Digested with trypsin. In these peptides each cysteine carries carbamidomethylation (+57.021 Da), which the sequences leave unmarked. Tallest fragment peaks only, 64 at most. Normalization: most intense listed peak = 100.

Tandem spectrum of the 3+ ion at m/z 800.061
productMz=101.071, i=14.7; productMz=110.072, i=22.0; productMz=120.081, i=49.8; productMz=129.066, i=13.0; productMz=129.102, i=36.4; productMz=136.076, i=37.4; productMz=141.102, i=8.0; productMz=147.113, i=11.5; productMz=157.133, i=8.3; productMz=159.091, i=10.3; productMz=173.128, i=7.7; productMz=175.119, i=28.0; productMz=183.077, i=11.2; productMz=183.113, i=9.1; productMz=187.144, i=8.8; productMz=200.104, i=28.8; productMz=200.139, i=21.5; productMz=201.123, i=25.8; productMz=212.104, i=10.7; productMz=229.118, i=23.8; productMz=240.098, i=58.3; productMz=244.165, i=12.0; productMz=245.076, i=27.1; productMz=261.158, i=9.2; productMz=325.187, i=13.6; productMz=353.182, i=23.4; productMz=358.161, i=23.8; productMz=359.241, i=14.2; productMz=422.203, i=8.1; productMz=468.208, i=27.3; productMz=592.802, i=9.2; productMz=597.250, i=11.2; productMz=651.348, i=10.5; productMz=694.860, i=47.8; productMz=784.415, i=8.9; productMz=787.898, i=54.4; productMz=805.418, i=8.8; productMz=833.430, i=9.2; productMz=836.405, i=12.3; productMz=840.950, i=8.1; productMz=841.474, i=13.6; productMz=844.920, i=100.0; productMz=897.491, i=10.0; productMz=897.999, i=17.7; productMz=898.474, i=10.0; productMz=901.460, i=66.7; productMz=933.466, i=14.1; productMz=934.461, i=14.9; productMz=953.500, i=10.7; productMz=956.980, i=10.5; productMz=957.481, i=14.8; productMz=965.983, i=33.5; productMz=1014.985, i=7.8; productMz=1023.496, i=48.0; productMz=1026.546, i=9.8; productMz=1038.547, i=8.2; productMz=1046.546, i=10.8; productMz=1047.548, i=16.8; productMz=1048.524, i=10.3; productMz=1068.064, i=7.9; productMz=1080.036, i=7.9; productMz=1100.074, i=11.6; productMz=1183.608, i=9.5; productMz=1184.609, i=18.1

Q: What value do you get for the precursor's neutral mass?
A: A neutral mass of 2397.161 Da follows from (m/z − 1.00728) × 3.

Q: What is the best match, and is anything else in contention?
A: [Gln->pyro-Glu]-QQLDELNWSTALAEGERDALR (secure)

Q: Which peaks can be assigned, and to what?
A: [(101.071, "imm Q"), (159.091, "imm W"), (175.119, "y1"), (201.123, "internal LD-CO"), (212.104, "a2"), (229.118, "internal LD"), (240.098, "b2"), (245.076, "internal DE"), (325.187, "a3"), (353.182, "b3"), (358.161, "internal LDE"), (359.241, "y3"), (468.208, "b4"), (597.250, "b5"), (651.348, "y12^2"), (694.860, "y13^2"), (787.898, "y14^2"), (836.405, "y15-NH3^2"), (844.920, "y15^2"), (901.460, "y16^2"), (956.980, "y17-H2O^2"), (957.481, "y17-H2O^2+i"), (965.983, "y17^2"), (1014.985, "y18-NH3^2"), (1023.496, "y18^2"), (1080.036, "y19^2"), (1183.608, "y11-NH3")]

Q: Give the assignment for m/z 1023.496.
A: The identity of the m/z 1023.496 peak is y18^2: the last 18 residues (DELNWSTALAEGERDALR), charge 2+.

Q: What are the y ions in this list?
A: y1, y3, y12, y13, y14, y15, y16, y17, y18 and y19.

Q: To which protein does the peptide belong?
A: Synemin (Synm, Q70IV5), residues 69 to 89.